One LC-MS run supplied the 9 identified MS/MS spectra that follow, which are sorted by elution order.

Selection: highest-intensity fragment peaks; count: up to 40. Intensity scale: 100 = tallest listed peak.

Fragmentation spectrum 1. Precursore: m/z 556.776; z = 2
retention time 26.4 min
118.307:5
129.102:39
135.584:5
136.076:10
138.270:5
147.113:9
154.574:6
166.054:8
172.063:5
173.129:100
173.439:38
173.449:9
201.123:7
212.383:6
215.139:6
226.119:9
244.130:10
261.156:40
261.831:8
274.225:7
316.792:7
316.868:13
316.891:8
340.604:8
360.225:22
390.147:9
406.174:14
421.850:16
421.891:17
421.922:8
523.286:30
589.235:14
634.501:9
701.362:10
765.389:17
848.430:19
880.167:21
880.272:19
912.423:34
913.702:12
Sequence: SLM[+15.9949]NQYVNK
Assignment confidence: 0.99
Formula: C47H77N13O16S
Matched intensity: 56%
Ions assigned:
118.307:5 [n/a]
129.102:39 [y1-H2O]
135.584:5 [n/a]
136.076:10 [Y immonium]
138.270:5 [n/a]
147.113:9 [y1]
154.574:6 [n/a]
166.054:8 [n/a]
172.063:5 [n/a]
173.129:100 [a2]
173.439:38 [n/a]
173.449:9 [n/a]
201.123:7 [b2]
212.383:6 [n/a]
215.139:6 [n/a]
226.119:9 [n/a]
244.130:10 [y2-NH3]
261.156:40 [y2]
261.831:8 [n/a]
274.225:7 [n/a]
316.792:7 [n/a]
316.868:13 [n/a]
316.891:8 [n/a]
340.604:8 [n/a]
360.225:22 [y3]
390.147:9 [int. M[+15.9949]NQ]
406.174:14 [int. NQY]
421.850:16 [n/a]
421.891:17 [n/a]
421.922:8 [n/a]
523.286:30 [y4]
589.235:14 [n/a]
634.501:9 [n/a]
701.362:10 [n/a]
765.389:17 [y6]
848.430:19 [y7-CH4SO]
880.167:21 [n/a]
880.272:19 [n/a]
912.423:34 [y7]
913.702:12 [n/a]

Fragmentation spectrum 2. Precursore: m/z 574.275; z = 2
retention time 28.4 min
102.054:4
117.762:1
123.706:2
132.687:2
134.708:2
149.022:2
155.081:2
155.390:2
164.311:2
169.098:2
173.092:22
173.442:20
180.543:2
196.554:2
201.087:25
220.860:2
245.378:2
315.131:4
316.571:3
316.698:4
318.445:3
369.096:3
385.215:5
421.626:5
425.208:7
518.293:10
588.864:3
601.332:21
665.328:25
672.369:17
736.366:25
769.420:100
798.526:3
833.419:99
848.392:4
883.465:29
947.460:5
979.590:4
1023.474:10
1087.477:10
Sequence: AENPAM[+15.9949]TREL
Assignment confidence: 0.99
Formula: C46H78N14O18S
Matched intensity: 79%
Ions assigned:
102.054:4 [E immonium]
117.762:1 [n/a]
123.706:2 [n/a]
132.687:2 [n/a]
134.708:2 [n/a]
149.022:2 [n/a]
155.081:2 [n/a]
155.390:2 [n/a]
164.311:2 [n/a]
169.098:2 [int. PA]
173.092:22 [a2]
173.442:20 [n/a]
180.543:2 [n/a]
196.554:2 [n/a]
201.087:25 [b2]
220.860:2 [n/a]
245.378:2 [n/a]
315.131:4 [b3]
316.571:3 [n/a]
316.698:4 [n/a]
318.445:3 [n/a]
369.096:3 [n/a]
385.215:5 [n/a]
421.626:5 [n/a]
425.208:7 [n/a]
518.293:10 [y4]
588.864:3 [n/a]
601.332:21 [y5-CH4SO]
665.328:25 [y5]
672.369:17 [y6-CH4SO]
736.366:25 [y6]
769.420:100 [y7-CH4SO]
798.526:3 [n/a]
833.419:99 [y7]
848.392:4 [n/a]
883.465:29 [y8-CH4SO]
947.460:5 [y8]
979.590:4 [n/a]
1023.474:10 [n/a]
1087.477:10 [n/a]

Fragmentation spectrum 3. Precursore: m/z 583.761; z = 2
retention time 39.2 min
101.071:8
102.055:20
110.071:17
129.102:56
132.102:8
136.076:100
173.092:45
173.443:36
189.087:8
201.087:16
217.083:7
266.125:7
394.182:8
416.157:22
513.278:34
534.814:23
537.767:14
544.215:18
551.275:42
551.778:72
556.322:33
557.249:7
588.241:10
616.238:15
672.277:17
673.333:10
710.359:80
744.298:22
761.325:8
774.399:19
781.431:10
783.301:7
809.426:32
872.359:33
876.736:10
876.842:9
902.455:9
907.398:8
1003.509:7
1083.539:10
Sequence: AEDYHQQYL
Assignment confidence: 0.99
Formula: C52H71N13O18
Matched intensity: 38%
Ions assigned:
101.071:8 [Q immonium]
102.055:20 [E immonium]
110.071:17 [H immonium]
129.102:56 [n/a]
132.102:8 [y1]
136.076:100 [Y immonium]
173.092:45 [a2]
173.443:36 [n/a]
189.087:8 [n/a]
201.087:16 [b2]
217.083:7 [n/a]
266.125:7 [n/a]
394.182:8 [int. HQQ]
416.157:22 [int. DYH]
513.278:34 [n/a]
534.814:23 [n/a]
537.767:14 [n/a]
544.215:18 [int. DYHQ]
551.275:42 [n/a]
551.778:72 [n/a]
556.322:33 [n/a]
557.249:7 [int. YHQQ]
588.241:10 [a5]
616.238:15 [b5]
672.277:17 [n/a]
673.333:10 [n/a]
710.359:80 [n/a]
744.298:22 [b6]
761.325:8 [n/a]
774.399:19 [n/a]
781.431:10 [n/a]
783.301:7 [n/a]
809.426:32 [n/a]
872.359:33 [b7]
876.736:10 [n/a]
876.842:9 [n/a]
902.455:9 [n/a]
907.398:8 [n/a]
1003.509:7 [n/a]
1083.539:10 [n/a]

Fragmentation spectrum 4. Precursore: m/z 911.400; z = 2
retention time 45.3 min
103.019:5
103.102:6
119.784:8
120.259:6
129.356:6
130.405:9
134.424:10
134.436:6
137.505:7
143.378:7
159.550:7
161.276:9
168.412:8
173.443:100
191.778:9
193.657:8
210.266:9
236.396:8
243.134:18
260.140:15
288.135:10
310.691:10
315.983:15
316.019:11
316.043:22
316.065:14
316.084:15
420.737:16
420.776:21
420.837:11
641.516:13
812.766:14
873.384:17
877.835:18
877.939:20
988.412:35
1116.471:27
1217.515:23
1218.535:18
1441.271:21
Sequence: TWQRDGEDQTQDTEL
Assignment confidence: 0.90
Formula: C74H112N22O32
Matched intensity: 24%
Ions assigned:
103.019:5 [n/a]
103.102:6 [n/a]
119.784:8 [n/a]
120.259:6 [n/a]
129.356:6 [n/a]
130.405:9 [n/a]
134.424:10 [n/a]
134.436:6 [n/a]
137.505:7 [n/a]
143.378:7 [n/a]
159.550:7 [n/a]
161.276:9 [n/a]
168.412:8 [n/a]
173.443:100 [n/a]
191.778:9 [n/a]
193.657:8 [n/a]
210.266:9 [n/a]
236.396:8 [n/a]
243.134:18 [y2-H2O]
260.140:15 [a2]
288.135:10 [b2]
310.691:10 [n/a]
315.983:15 [n/a]
316.019:11 [n/a]
316.043:22 [n/a]
316.065:14 [n/a]
316.084:15 [n/a]
420.737:16 [n/a]
420.776:21 [n/a]
420.837:11 [n/a]
641.516:13 [n/a]
812.766:14 [n/a]
873.384:17 [b7]
877.835:18 [n/a]
877.939:20 [n/a]
988.412:35 [b8]
1116.471:27 [b9]
1217.515:23 [b10]
1218.535:18 [n/a]
1441.271:21 [n/a]

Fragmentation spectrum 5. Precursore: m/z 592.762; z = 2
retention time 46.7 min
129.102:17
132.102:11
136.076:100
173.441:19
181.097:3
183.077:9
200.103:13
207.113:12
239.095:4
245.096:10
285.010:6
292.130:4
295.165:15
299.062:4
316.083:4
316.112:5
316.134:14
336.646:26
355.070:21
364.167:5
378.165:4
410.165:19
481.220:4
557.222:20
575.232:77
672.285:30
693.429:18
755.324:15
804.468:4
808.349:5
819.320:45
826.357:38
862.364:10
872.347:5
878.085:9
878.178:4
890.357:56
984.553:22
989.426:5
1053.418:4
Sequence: KESDDPM[+15.9949]AYI
Assignment confidence: 0.99
Formula: C50H77N11O20S
Matched intensity: 72%
Ions assigned:
129.102:17 [n/a]
132.102:11 [y1]
136.076:100 [Y immonium]
173.441:19 [n/a]
181.097:3 [n/a]
183.077:9 [n/a]
200.103:13 [n/a]
207.113:12 [n/a]
239.095:4 [n/a]
245.096:10 [int. PM[+15.9949]]
285.010:6 [n/a]
292.130:4 [n/a]
295.165:15 [y2]
299.062:4 [n/a]
316.083:4 [n/a]
316.112:5 [n/a]
316.134:14 [int. PM[+15.9949]A]
336.646:26 [b6^2+]
355.070:21 [n/a]
364.167:5 [n/a]
378.165:4 [n/a]
410.165:19 [b7^2+]
481.220:4 [n/a]
557.222:20 [b5-H2O]
575.232:77 [b5]
672.285:30 [b6]
693.429:18 [n/a]
755.324:15 [b7-CH4SO]
804.468:4 [n/a]
808.349:5 [n/a]
819.320:45 [b7]
826.357:38 [b8-CH4SO]
862.364:10 [a8]
872.347:5 [b8-H2O]
878.085:9 [n/a]
878.178:4 [n/a]
890.357:56 [b8]
984.553:22 [n/a]
989.426:5 [b9-CH4SO]
1053.418:4 [b9]

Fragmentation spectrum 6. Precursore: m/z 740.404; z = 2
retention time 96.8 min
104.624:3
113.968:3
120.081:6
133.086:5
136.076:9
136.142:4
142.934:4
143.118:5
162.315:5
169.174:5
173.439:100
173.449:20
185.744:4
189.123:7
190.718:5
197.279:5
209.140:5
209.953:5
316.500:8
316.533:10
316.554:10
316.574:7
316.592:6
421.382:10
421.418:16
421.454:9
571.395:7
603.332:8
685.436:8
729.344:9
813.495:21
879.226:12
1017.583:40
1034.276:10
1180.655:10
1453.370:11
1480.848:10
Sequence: LGEYGFQNALIVR
Assignment confidence: 0.90
Formula: C68H106N18O19
Matched intensity: 25%
Ions assigned:
104.624:3 [n/a]
113.968:3 [n/a]
120.081:6 [F immonium]
133.086:5 [n/a]
136.076:9 [Y immonium]
136.142:4 [n/a]
142.934:4 [n/a]
143.118:5 [a2]
162.315:5 [n/a]
169.174:5 [n/a]
173.439:100 [n/a]
173.449:20 [n/a]
185.744:4 [n/a]
189.123:7 [n/a]
190.718:5 [n/a]
197.279:5 [n/a]
209.140:5 [n/a]
209.953:5 [n/a]
316.500:8 [n/a]
316.533:10 [n/a]
316.554:10 [n/a]
316.574:7 [n/a]
316.592:6 [n/a]
421.382:10 [n/a]
421.418:16 [n/a]
421.454:9 [n/a]
571.395:7 [y5]
603.332:8 [n/a]
685.436:8 [y6]
729.344:9 [n/a]
813.495:21 [y7]
879.226:12 [n/a]
1017.583:40 [y9]
1034.276:10 [n/a]
1180.655:10 [y10]
1453.370:11 [n/a]
1480.848:10 [n/a]

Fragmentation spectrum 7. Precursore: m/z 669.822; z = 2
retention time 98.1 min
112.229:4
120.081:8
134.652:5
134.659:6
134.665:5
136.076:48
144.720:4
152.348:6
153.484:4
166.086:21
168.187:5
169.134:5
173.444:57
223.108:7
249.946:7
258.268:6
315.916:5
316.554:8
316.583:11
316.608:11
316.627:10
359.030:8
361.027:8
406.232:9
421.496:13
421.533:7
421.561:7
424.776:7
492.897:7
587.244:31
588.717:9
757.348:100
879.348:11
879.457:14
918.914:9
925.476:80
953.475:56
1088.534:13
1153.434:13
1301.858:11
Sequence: REEGDLGPVYGF
Assignment confidence: 0.90
Formula: C60H87N15O20
Matched intensity: 54%
Ions assigned:
112.229:4 [n/a]
120.081:8 [F immonium]
134.652:5 [n/a]
134.659:6 [n/a]
134.665:5 [n/a]
136.076:48 [Y immonium]
144.720:4 [n/a]
152.348:6 [n/a]
153.484:4 [n/a]
166.086:21 [y1]
168.187:5 [n/a]
169.134:5 [n/a]
173.444:57 [n/a]
223.108:7 [y2]
249.946:7 [n/a]
258.268:6 [n/a]
315.916:5 [n/a]
316.554:8 [n/a]
316.583:11 [n/a]
316.608:11 [n/a]
316.627:10 [n/a]
359.030:8 [n/a]
361.027:8 [n/a]
406.232:9 [n/a]
421.496:13 [n/a]
421.533:7 [n/a]
421.561:7 [n/a]
424.776:7 [n/a]
492.897:7 [n/a]
587.244:31 [b5]
588.717:9 [n/a]
757.348:100 [b7]
879.348:11 [n/a]
879.457:14 [n/a]
918.914:9 [n/a]
925.476:80 [a9]
953.475:56 [b9]
1088.534:13 [n/a]
1153.434:13 [n/a]
1301.858:11 [n/a]

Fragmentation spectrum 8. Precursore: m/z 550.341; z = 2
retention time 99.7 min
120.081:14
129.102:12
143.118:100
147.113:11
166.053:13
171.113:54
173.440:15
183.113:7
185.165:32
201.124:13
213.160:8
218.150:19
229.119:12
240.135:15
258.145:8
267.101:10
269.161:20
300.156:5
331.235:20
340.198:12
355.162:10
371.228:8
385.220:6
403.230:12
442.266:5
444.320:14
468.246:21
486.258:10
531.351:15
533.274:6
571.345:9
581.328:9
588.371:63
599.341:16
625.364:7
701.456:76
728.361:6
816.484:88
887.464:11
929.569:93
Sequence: AVLDLGSLLAK
Assignment confidence: 0.99
Formula: C50H90N12O15
Matched intensity: 76%
Ions assigned:
120.081:14 [n/a]
129.102:12 [y1-H2O]
143.118:100 [a2]
147.113:11 [y1]
166.053:13 [n/a]
171.113:54 [b2]
173.440:15 [n/a]
183.113:7 [n/a]
185.165:32 [int. VL-CO]
201.124:13 [y2-NH3]
213.160:8 [int. VL]
218.150:19 [y2]
229.119:12 [int. LD]
240.135:15 [int. LGS-H2O]
258.145:8 [int. LGS]
267.101:10 [n/a]
269.161:20 [n/a]
300.156:5 [n/a]
331.235:20 [y3]
340.198:12 [n/a]
355.162:10 [n/a]
371.228:8 [int. LGSL]
385.220:6 [n/a]
403.230:12 [n/a]
442.266:5 [n/a]
444.320:14 [y4]
468.246:21 [n/a]
486.258:10 [n/a]
531.351:15 [y5]
533.274:6 [n/a]
571.345:9 [y6-NH3]
581.328:9 [n/a]
588.371:63 [y6]
599.341:16 [n/a]
625.364:7 [n/a]
701.456:76 [y7]
728.361:6 [n/a]
816.484:88 [y8]
887.464:11 [n/a]
929.569:93 [y9]

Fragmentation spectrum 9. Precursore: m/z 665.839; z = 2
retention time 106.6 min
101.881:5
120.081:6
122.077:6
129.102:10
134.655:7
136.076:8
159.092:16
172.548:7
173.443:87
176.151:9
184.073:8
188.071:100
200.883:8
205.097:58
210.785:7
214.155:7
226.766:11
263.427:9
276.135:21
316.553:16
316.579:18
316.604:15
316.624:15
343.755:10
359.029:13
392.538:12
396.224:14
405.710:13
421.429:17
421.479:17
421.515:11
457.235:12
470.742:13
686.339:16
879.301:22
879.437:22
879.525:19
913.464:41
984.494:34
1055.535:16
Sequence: KEVDDVLGGAAAW
Assignment confidence: 0.90
Formula: C59H91N15O20
Matched intensity: 28%
Ions assigned:
101.881:5 [n/a]
120.081:6 [n/a]
122.077:6 [n/a]
129.102:10 [n/a]
134.655:7 [n/a]
136.076:8 [n/a]
159.092:16 [W immonium]
172.548:7 [n/a]
173.443:87 [n/a]
176.151:9 [n/a]
184.073:8 [n/a]
188.071:100 [n/a]
200.883:8 [n/a]
205.097:58 [y1]
210.785:7 [n/a]
214.155:7 [n/a]
226.766:11 [n/a]
263.427:9 [n/a]
276.135:21 [y2]
316.553:16 [n/a]
316.579:18 [n/a]
316.604:15 [n/a]
316.624:15 [n/a]
343.755:10 [n/a]
359.029:13 [n/a]
392.538:12 [n/a]
396.224:14 [n/a]
405.710:13 [n/a]
421.429:17 [n/a]
421.479:17 [n/a]
421.515:11 [n/a]
457.235:12 [b9^2+]
470.742:13 [n/a]
686.339:16 [b6]
879.301:22 [n/a]
879.437:22 [n/a]
879.525:19 [n/a]
913.464:41 [b9]
984.494:34 [b10]
1055.535:16 [b11]

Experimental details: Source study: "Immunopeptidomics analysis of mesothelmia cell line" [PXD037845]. The sample comes from Homo sapiens. The workflow contained no protease digestion step. The measurements were made on Orbitrap Fusion.